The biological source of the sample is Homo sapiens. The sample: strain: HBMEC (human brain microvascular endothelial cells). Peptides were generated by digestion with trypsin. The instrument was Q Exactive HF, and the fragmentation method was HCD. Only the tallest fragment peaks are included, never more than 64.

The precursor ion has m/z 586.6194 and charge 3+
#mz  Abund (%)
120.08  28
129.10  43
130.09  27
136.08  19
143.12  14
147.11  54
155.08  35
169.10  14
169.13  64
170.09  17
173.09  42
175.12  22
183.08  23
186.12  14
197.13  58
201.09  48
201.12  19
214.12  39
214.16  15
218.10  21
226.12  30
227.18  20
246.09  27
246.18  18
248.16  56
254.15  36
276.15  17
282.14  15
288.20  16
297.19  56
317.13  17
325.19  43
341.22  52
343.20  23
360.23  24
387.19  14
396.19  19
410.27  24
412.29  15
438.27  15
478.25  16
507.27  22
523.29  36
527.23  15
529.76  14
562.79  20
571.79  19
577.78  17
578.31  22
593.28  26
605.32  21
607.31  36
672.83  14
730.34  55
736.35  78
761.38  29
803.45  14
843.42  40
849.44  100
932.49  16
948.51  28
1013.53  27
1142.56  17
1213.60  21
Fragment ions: [(129.10, "y1-H2O"), (130.09, "y1-NH3"), (147.11, "y1"), (173.09, "a2"), (183.08, "b2-H2O"), (201.09, "b2"), (248.16, "y2"), (282.14, "b3-H2O"), (317.13, "int NMA"), (396.19, "b4-H2O"), (478.25, "y4"), (507.27, "y9^2+"), (527.23, "b5-H2O"), (562.79, "y10-H2O^2+"), (571.79, "y10^2+"), (593.28, "y5"), (607.31, "y11^2+"), (672.83, "y12^2+"), (730.34, "y6"), (843.42, "y7"), (1013.53, "y9"), (1142.56, "y10"), (1213.60, "y11")]
Plausible peptides:
* EAVNMAEGIIHDTETK, 0.99
Formula: C73H120N20O28S; Precursor error: +3.5 ppm; Matched intensity: 36%; Bond coverage: 11 of 15; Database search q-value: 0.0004; Protein match: Stress-70 protein, mitochondrial (HSPA9, P38646); Taxon: Homo sapiens; Observed mass: 1756.836 Da; Specificity: one end was not made by the enzyme; Stretches of unproven order: E1-A2, V3-N4, G8-I9, T13-E14